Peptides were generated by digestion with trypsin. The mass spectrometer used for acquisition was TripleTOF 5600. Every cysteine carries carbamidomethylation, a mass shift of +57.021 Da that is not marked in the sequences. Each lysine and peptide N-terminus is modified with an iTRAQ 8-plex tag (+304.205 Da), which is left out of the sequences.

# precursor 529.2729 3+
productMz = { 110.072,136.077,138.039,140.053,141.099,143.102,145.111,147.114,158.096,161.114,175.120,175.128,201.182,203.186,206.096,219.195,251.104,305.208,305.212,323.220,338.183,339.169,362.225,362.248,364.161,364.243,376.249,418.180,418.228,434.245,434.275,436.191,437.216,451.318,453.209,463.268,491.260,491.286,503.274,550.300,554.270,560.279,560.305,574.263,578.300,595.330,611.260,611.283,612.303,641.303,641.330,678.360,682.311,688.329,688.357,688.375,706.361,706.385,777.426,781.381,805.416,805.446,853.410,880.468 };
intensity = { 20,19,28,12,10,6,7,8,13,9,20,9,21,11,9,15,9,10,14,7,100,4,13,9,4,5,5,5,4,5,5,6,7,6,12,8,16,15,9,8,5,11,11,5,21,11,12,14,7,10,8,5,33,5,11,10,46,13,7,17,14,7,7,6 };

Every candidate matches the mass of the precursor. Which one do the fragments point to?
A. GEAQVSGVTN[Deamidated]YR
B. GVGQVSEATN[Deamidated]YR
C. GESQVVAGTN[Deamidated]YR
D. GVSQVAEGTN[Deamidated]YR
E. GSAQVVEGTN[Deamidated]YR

Choice C (GESQVVAGTN[Deamidated]YR). Matched b and y ion counts: 4 for A, 3 for B, 11 for C, 4 for D and 4 for E.

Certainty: 99%
Peaks accounted for: 338.183 is y2 | 706.361 is b4 | 682.311 is y6 | 578.300 is b3 | 175.120 is y1 | 136.077 is Y immonium | 781.381 is y7 | 491.286 is b2 | 305.212 is whole tag | 611.283 is y5 | 453.209 is y3 | 688.357 is b4-H2O | 560.305 is b3-H2O | 805.446 is b5 | 436.191 is y3-NH3 | 880.468 is y8